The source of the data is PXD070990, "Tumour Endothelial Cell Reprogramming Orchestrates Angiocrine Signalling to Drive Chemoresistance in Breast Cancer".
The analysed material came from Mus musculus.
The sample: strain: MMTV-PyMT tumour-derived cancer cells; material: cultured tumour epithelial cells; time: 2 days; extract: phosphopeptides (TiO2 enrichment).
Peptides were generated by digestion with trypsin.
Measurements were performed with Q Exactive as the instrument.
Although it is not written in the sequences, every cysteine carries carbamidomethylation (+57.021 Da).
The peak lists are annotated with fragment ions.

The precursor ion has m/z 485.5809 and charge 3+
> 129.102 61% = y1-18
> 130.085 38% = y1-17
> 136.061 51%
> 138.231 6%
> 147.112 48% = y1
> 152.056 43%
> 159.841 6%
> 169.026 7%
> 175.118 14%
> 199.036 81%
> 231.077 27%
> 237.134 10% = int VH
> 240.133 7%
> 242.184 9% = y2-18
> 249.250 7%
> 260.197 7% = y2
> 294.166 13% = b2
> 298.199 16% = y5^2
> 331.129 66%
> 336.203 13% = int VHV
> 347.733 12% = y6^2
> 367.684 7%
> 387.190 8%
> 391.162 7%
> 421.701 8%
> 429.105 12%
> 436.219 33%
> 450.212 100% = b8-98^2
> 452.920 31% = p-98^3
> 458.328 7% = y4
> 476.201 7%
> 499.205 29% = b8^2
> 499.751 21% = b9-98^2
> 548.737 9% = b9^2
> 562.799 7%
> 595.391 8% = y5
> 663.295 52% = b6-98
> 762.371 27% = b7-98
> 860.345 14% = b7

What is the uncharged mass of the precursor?
1453.721 Da. Working: subtract the proton mass 1.00728 from the m/z, then multiply by 3.

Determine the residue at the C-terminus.
Lysine, symbol K.

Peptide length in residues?
12 amino acid residues.

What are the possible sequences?
RHS[Phospho]GQDVHVVLK
Estimated confidence: 99%
Lower-ranked matches: none in contention

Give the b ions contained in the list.
b2, b7, b8 and b9.

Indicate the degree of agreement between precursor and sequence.
The m/z calculates to 485.5803, so the error is +1.2 ppm.